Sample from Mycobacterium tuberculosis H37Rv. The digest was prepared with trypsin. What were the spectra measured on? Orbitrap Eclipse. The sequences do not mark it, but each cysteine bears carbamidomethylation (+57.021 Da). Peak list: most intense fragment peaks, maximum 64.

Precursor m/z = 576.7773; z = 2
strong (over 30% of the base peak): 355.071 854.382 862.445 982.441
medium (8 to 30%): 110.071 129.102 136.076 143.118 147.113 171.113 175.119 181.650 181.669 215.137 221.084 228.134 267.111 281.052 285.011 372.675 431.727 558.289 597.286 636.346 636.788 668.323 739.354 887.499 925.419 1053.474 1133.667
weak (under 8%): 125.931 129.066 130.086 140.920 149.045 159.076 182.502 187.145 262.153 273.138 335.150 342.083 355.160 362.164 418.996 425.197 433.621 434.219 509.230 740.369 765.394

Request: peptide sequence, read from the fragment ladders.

The precursor ion (m/z 576.7773, charge 2+) has a neutral mass of 1151.540 Da.

y-ion series, C-terminus onward, starting at 19.018 (water plus a proton):
y1 175.119: +156.101 = R
y2 335.150: +160.031 = C(+57.02)
y3 434.219: +99.069 = V
y4 597.286: +163.067 = Y
y5 668.323: +71.037 = A
y6 739.354: +71.031 = A
y7 854.382: +115.028 = D
y8 925.419: +71.037 = A
y9 982.441: +57.022 = G
y10 1053.474: +71.033 = A
Delta mass, final y ion to intact peptide (MH+): 99.07 = V

b series, N-terminal end first, starting from the mass of a proton (1.007):
b2 171.113: +170.106 = a gap (could be A + V, or G + L/I, in either order)
b3 228.134: +57.021 = G

Matched peptide: VAGADAAYVCR. Calculated mass: 1151.539 Da.

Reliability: almost certain, 99%
Annotation: 136.08 is Imm-Y | 143.12 is a2 | 171.11 is b2 | 175.12 is y1 | 228.13 is b3 | 335.15 is y2 | 434.22 is y3 | 597.29 is y4 | 668.32 is y5 | 739.35 is y6 | 854.38 is y7 | 925.42 is y8 | 982.44 is y9 | 1053.47 is y10